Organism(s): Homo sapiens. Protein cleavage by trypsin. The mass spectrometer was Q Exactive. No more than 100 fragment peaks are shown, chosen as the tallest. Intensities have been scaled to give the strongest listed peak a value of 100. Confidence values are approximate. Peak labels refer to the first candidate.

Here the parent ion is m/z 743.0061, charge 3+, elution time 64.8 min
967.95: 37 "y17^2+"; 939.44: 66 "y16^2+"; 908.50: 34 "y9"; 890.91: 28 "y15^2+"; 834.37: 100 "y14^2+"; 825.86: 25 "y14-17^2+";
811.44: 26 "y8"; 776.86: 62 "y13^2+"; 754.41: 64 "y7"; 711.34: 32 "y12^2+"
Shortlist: {"[+42.0106]-SYGPLDMY[+79.9663]RNPGPSGPQLR": "almost certain"}
Modified residues: acetylation on the N-terminus and phosphorylation on Y8; Elemental formula: C94H144N27O32PS; Calculated mass: 2225.9929 Da; Backbone bonds with an ion: 9 of 18; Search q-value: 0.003; Source protein: Syntaxin-12 (STX12, Q86Y82); Position in protein: 2-20; Protein's organism: Homo sapiens; Neutral mass: 2225.996 Da